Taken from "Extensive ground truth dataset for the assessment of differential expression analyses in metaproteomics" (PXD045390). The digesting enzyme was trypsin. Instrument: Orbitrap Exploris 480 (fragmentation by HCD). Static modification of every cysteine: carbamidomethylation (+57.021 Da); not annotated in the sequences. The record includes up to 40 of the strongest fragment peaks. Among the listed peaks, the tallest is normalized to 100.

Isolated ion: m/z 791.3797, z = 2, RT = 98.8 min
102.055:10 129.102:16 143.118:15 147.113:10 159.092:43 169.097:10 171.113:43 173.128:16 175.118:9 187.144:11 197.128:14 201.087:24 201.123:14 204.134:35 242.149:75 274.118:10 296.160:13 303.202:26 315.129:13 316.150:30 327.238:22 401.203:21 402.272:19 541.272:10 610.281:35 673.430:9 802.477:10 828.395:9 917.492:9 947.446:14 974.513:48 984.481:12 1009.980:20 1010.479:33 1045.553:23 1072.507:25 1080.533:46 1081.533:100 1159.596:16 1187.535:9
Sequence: SLDWPSDTAAYISR (confidence 90%)
PTMs: none; Chemical formula: C70H104N18O24; Calculated mass: 1580.7471 Da; Mass error: -1.4 ppm; Measured neutral mass: 1580.745 Da; Residues the ladder does not order: S1-L2, P5-S13
Ions assigned:
102.055 10 ?
129.102 16 ?
143.118 15 ?
147.113 10 ?
159.092 43 imm. W
169.097 10 ?
171.113 43 ?
173.128 16 a2
175.118 9 y1
187.144 11 ?
197.128 14 ?
201.087 24 ?
201.123 14 b2
204.134 35 ?
242.149 75 ?
274.118 10 ?
296.160 13 ?
303.202 26 ?
315.129 13 ?
316.150 30 b3
327.238 22 ?
401.203 21 ?
402.272 19 ?
541.272 10 ?
610.281 35 ?
673.430 9 ?
802.477 10 ?
828.395 9 ?
917.492 9 ?
947.446 14 ?
974.513 48 ?
984.481 12 ?
1009.980 20 ?
1010.479 33 ?
1045.553 23 ?
1072.507 25 ?
1080.533 46 y10
1081.533 100 ?
1159.596 16 ?
1187.535 9 ?